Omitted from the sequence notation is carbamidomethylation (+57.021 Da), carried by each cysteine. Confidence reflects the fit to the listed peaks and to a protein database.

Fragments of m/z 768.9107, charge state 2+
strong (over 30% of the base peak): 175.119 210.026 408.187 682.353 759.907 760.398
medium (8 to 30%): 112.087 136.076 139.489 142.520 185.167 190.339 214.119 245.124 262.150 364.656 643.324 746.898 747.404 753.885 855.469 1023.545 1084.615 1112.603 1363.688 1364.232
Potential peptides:
  VNSGRELVGTVYSR, 0.99
PTMs: none
Chemical formula: C65H109N21O22
Calculated mass: 1535.8056 Da
Mass error: +0.8 ppm
Cleavages seen: 7 of 13
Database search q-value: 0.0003
Precursor neutral mass: 1535.807 Da
Marked peaks: immonium R-NH3 = 112.087; immonium Y = 136.076; y1 = 175.119; b2 = 214.119; y2-NH3 = 245.124; y2 = 262.150; y3-NH3 = 408.187; b6 = 643.324; y6 = 682.353; prec-H2O++ = 759.907; prec-NH3++ = 760.398; b8 = 855.469; y9 = 1023.545; a11 = 1084.615; b11 = 1112.603

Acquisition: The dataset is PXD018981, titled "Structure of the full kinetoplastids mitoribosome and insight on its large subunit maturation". Organisms in this study: Leishmania tarentolae and Trypanosoma cruzi cruzi. Proteins precipitated in cold ammonium acetate/methanol, digested with trypsin, analysed by nanoLC-MS/MS on a Q Exactive Plus with EASY-nanoLC 1000, label-free. Protein digestion was performed with trypsin.